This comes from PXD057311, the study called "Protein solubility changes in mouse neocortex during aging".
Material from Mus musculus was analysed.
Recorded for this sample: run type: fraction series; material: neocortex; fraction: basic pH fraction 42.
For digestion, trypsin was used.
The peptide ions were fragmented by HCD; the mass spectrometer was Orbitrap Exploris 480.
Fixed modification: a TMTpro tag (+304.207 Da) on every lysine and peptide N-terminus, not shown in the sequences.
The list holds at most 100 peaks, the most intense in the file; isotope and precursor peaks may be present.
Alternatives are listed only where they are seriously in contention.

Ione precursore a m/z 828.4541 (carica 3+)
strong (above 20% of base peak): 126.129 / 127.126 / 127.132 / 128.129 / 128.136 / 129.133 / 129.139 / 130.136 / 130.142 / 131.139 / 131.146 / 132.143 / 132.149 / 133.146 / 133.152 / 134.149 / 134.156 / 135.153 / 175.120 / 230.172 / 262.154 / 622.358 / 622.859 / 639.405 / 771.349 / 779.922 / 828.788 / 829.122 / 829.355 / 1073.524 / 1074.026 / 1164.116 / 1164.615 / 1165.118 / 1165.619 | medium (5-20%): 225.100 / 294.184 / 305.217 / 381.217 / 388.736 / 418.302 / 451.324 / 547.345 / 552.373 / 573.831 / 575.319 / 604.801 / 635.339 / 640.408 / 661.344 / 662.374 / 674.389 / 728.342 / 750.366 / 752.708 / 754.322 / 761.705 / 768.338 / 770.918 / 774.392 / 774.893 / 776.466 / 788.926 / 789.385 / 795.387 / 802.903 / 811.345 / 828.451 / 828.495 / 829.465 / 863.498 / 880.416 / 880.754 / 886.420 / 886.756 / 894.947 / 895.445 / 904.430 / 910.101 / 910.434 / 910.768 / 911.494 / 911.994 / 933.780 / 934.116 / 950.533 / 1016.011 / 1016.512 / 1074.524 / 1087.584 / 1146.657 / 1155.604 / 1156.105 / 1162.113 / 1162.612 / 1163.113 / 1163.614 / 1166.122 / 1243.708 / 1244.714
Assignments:
129.133,tag reporter
129.139,tag reporter
130.142,tag reporter
127.132,tag reporter
128.136,tag reporter
130.136,tag reporter
128.129,tag reporter
127.126,tag reporter
126.129,tag reporter
135.153,tag reporter
131.146,tag reporter
131.139,tag reporter
132.143,tag reporter
133.152,tag reporter
132.149,tag reporter
133.146,tag reporter
1073.524,b7-NH3
134.156,tag reporter
134.149,tag reporter
262.154,y2
175.120,y1
828.451,p³⁺
662.374,b3
305.217,intact tag
418.302,b1
1074.524,b7-NH3 M+1
674.389,y6
575.319,y5
547.345,b2
911.494,y14²⁺
Sequence: LEDGQENGKTEVAIESR
Confidence in the match: 99%
Not ruled out: -
Modifications: only the fixed ones
Theoretical neutral mass: 2482.3160 Da
Error: +9.8 ppm
Matched intensity: 56%
Bonds covered: 7 of 16
Source protein: tRNA-dihydrouridine(47) synthase [NAD(P)(+)]-like (Dus3l, Q91XI1)
Location: 68-84
Residues whose order the peaks leave open: G4-E11, A13-E15